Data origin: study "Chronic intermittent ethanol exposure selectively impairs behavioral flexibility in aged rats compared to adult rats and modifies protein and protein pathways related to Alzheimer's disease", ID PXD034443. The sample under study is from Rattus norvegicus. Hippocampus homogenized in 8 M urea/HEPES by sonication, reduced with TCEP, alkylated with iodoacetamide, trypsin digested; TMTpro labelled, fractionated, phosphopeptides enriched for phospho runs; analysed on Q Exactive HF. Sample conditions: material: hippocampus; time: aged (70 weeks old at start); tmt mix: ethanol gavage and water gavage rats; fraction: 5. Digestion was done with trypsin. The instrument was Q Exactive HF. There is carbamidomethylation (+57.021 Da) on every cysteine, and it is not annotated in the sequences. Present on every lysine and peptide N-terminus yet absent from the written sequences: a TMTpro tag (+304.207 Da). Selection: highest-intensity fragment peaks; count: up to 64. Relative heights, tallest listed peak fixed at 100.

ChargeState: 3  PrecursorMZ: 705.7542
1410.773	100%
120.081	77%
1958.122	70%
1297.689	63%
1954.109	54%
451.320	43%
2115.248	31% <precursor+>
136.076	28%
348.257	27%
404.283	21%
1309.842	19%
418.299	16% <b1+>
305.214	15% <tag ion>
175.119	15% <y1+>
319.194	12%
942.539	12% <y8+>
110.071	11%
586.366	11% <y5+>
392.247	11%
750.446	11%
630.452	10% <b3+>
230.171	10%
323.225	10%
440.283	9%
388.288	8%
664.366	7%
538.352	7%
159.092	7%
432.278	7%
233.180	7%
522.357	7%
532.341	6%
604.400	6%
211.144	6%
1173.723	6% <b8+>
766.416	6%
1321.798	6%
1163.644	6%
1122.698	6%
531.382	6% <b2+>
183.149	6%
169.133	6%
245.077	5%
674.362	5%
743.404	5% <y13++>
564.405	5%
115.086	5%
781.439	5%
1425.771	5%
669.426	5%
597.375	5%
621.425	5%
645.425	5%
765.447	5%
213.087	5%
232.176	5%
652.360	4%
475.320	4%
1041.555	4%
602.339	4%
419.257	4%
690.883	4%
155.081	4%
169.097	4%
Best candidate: LLVPLVPDLQDVAQLR with a sodium ion in place of a proton (+21.982 Da) (unlocalised) (confidence 0.40); another sequence or form (confidence 0.60)
Observed mass: 2114.241 Da